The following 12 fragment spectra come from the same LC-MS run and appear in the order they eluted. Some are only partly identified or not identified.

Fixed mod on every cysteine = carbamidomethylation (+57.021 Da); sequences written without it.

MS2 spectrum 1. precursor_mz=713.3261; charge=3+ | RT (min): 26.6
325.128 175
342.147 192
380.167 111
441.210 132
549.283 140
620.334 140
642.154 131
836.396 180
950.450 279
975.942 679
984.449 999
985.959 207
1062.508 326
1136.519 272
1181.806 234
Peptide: SNASVGNGSVEDANTDASEVSK (60%)
Marked peaks:
984.449	b11-H2O
950.450	y9
1136.519	y11
342.147	b4-H2O
836.396	y8
620.334	y6
549.283	y5
441.210	b5-H2O

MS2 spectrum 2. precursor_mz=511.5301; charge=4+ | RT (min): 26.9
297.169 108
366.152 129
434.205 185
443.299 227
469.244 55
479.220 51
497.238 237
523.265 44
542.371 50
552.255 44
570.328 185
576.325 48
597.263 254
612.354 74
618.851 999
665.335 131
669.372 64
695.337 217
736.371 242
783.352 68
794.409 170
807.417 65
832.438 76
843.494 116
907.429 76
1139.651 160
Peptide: GPGGDIPAAAPPAQTAEVPAKK (90%)
PTMs: none
Protein: Large ribosomal subunit protein eL19y (RPL19C, P49693)
Protein positions: 184-205
Taxon: Arabidopsis thaliana
Marked peaks:
618.851	y12++
736.371	b9
497.238	b6
443.299	y4
570.328	y11++
1139.651	y11
665.335	b8
843.494	y8
807.417	b10
469.244	a6
479.220	b6-H2O
542.371	y5

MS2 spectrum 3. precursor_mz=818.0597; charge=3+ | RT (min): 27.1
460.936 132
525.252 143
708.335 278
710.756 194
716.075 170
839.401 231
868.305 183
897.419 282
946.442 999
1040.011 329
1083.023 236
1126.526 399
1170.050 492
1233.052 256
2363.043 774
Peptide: LSSSSVVDDGDESEVKDEEIGKK (60%)
Marked peaks:
946.442	y17++
1170.050	y22++
1126.526	y21++
1083.023	y20++
839.401	y15++

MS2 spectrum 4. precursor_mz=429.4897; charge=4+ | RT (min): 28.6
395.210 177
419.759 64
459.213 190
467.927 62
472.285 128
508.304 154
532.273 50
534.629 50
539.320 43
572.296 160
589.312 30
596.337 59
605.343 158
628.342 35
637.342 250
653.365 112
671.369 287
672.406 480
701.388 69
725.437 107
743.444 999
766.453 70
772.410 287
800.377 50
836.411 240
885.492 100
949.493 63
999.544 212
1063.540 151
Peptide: IAEKPLNLTYIHM(+15.99)R (99%)
PTMs: oxidation on M13
Marked peaks:
671.369	y5-CH4SO
772.410	y6-CH4SO
637.342	y10++
836.411	y6
999.544	y8-CH4SO
459.213	y3
572.296	y4
605.343	y10-CH4SO++
508.304	y4-CH4SO
1063.540	y8
885.492	y7-CH4SO
766.453	b7
701.388	y11++
949.493	y7
467.927	y11+++
534.629	y13+++
532.273	y8++
539.320	b5
628.342	y10-H2O++

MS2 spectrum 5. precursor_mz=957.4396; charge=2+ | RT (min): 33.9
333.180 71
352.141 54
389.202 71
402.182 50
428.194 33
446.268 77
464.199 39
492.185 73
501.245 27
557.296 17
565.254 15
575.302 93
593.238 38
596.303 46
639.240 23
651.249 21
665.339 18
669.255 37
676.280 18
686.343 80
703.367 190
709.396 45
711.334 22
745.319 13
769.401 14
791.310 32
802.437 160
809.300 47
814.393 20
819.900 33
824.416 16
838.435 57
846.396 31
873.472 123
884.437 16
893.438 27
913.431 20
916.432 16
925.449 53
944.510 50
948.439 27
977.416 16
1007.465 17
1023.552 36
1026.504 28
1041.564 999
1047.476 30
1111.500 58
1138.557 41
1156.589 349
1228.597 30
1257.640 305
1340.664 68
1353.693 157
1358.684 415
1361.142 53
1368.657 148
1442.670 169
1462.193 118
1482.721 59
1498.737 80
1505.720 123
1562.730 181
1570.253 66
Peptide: GM(+15.99)FGM(+15.99)TTDPAAVQELEGK (99%)
PTMs: oxidation on M2 and oxidation on M5
Marked peaks:
1041.564	y10
1358.684	y13
1156.589	y11
1257.640	y12
703.367	y6
1562.730	y15
802.437	y7
1505.720	y14
873.472	y8
575.302	y5
686.343	y6-NH3
446.268	y4
333.180	y3
1340.664	y13-H2O
944.510	y9
596.303	int(PAAVQE)
593.238	b6-CH4SO
1023.552	y10-H2O
846.396	y16-H2O++
948.439	precursor-H2O++
639.240	b6-H2O
557.296	y5-H2O

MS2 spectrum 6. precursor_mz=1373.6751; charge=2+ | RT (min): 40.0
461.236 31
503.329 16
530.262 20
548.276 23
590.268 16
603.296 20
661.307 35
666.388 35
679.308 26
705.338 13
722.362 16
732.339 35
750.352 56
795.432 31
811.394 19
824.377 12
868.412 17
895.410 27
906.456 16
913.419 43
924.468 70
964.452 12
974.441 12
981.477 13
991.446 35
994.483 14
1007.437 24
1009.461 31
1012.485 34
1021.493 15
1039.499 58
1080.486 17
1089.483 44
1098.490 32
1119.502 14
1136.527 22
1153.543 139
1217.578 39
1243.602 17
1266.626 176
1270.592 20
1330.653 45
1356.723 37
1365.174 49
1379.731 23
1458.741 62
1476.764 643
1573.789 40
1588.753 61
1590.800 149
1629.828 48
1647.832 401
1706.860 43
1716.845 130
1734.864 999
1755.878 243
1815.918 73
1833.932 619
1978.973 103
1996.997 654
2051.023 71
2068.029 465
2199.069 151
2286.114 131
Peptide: FLEASMAYVSGNPILNDEEYDKLK (99%)
PTMs: none
Marked peaks:
1734.864	y15
1996.997	y17
1476.764	y12
1833.932	y16
2068.029	y18
1647.832	y14
1266.626	y10
2199.069	y19
1590.800	y13
1153.543	y9
2286.114	y20
1716.845	y15-H2O
1978.973	y17-H2O
1815.918	y16-H2O
2051.023	y18-NH3
924.468	y7
1458.741	y12-H2O
1039.499	y8
750.352	b7
1365.174	precursor-NH3++
1629.828	y14-H2O
913.419	b8
1573.789	y13-NH3
666.388	y5
732.339	b7-H2O
661.307	b6-H2O
1012.485	b9
795.432	y6
461.236	b4
895.410	b8-H2O
679.308	b6
548.276	b5
1379.731	y11
1136.527	y9-NH3
530.262	b5-H2O
1270.592	b12
1243.602	y22++
906.456	y7-H2O
722.362	a7
503.329	y4
1021.493	y8-H2O
994.483	b9-H2O

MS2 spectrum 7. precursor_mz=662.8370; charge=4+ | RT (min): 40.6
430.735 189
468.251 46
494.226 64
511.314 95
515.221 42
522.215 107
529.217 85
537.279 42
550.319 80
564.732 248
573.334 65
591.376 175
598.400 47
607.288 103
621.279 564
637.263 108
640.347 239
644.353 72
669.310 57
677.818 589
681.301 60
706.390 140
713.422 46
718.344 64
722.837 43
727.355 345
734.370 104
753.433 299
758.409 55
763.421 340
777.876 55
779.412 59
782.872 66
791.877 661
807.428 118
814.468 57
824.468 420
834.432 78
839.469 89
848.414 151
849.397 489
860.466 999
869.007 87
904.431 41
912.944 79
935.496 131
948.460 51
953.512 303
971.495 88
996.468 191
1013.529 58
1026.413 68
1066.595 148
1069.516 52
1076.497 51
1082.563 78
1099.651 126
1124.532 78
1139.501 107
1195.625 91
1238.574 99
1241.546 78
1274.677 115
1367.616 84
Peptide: SKDSNDGSEHALLVELEALENHLK (90%)
PTMs: none
Protein: Glutathione S-transferase DHAR1, mitochondrial (DHAR1, Q9FWR4)
Protein positions: 112-135
Taxon: Arabidopsis thaliana
Marked peaks:
791.877	b15++
677.818	b13++
621.279	b12++
824.468	y7
727.355	b14++
953.512	y8
753.433	y6
564.732	b11++
640.347	y5
848.414	b16++
1066.595	y9
935.496	y8-H2O
1195.625	y10
529.217	b10++
912.944	b17++
1241.546	b12
782.872	b15-H2O++
718.344	b14-H2O++
669.310	b13-NH3++
1069.516	b20++
948.460	b18++
468.251	y8-H2O++
515.221	b5-NH3
904.431	b17-NH3++

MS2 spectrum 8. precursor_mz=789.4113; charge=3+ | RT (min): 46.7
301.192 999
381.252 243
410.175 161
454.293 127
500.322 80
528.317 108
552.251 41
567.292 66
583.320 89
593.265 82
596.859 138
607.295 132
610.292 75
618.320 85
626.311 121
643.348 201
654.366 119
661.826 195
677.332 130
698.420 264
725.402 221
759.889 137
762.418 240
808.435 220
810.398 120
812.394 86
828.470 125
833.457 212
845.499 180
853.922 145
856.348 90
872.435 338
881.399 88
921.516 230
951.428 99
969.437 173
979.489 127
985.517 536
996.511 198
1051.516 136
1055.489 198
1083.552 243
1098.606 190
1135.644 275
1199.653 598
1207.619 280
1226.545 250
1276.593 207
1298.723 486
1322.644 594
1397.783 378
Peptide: ASGFSNEYIVVTILM(+15.99)AAEGIHK (90%)
PTMs: oxidation on M15
Marked peaks:
1199.653	y11
985.517	y9
1298.723	y12
1397.783	y13
872.435	y8
921.516	y9-CH4SO
725.402	y7
808.435	y8-CH4SO
1098.606	y10
969.437	b9
828.470	y15-H2O++
654.366	y6
951.428	b9-H2O
856.348	b8
583.320	y5

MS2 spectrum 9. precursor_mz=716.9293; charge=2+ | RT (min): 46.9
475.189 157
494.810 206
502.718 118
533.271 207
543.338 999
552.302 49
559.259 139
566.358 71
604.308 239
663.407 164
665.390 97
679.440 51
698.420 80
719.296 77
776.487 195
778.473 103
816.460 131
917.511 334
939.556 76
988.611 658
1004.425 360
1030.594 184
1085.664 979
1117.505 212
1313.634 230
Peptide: SLFPPLILELYK (90%)
PTMs: none
Marked peaks:
543.338	y9++
1085.664	y9
988.611	y8
494.810	y8++
663.407	int(PPLILE)
778.473	y6
665.390	y5
566.358	int(PLILE)
679.440	int(PLILEL)
552.302	y4

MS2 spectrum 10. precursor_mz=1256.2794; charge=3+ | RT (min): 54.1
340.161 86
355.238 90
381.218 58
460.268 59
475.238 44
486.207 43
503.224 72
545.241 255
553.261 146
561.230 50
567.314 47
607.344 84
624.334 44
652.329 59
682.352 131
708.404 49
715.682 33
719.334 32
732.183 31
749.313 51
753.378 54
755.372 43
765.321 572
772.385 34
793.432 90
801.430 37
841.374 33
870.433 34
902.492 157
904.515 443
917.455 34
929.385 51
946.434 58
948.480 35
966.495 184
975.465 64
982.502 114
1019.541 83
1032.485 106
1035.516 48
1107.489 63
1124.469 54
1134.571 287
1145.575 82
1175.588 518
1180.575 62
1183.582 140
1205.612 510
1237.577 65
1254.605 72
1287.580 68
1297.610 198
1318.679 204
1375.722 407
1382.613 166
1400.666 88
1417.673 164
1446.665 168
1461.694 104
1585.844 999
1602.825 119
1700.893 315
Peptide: INGLDGVGEGNDLYPGGQYFDPLGLADDPVTFAELK (90%)
PTMs: none
Protein: Chlorophyll a-b binding protein 3, chloroplastic (LHCB3, Q9S7M0)
Protein positions: 175-210
Taxon: Arabidopsis thaliana
Marked peaks:
1585.844	y15
1175.588	y22++
1205.612	y11
904.515	y8
1375.722	y13
1700.893	y16
1134.571	y10
1318.679	y12
1417.673	b14
553.261	b6-NH3
355.238	int(LGLA)
793.432	y15++
340.161	int(PGGQ)
607.344	y5
1019.541	y9
503.224	int(PGGQY)
1254.605	b13
1237.577	b13-NH3
1180.575	y34+++
460.268	y4
652.329	b7-NH3
381.218	b4-NH3
1124.469	b12-NH3
708.404	y6
567.314	int(PLGLAD)

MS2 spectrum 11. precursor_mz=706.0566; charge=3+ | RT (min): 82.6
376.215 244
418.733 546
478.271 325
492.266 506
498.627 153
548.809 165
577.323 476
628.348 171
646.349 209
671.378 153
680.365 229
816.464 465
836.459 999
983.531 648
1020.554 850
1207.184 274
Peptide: HARLAMVGFLGFAVQAAATGK (90%)
PTMs: none
Marked peaks:
836.459	b8
1020.554	y11
983.531	b9
418.733	b8++
492.266	b9++
577.323	b11++
816.464	y9
376.215	y4
680.365	b6
646.349	y7
628.348	y7-H2O
548.809	b10++

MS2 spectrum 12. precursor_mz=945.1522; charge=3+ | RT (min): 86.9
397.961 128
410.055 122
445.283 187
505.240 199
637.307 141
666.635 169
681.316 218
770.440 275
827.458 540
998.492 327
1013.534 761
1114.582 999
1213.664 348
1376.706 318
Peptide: LAMFAM(+15.99)LGFFIQAYVTGEGPVENLAK (50%) / LAM(+15.99)FAMLGFFIQAYVTGEGPVENLAK (40%)
Marked peaks (best match):
1114.582	y11
1013.534	y10
827.458	y8
1213.664	y12
998.492	b9
1376.706	y13
770.440	y7
681.316	b6
445.283	y4

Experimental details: The analysed material came from Arabidopsis thaliana. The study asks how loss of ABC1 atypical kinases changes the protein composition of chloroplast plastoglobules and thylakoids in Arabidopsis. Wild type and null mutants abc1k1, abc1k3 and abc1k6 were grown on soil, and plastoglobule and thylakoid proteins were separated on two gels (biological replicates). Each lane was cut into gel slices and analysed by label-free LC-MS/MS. Sample details: strain: Col-0; time: 2.5 weeks growth; medium: soil, 16 hour photoperiod. The digestion used trypsin. Instrument: Q Exactive.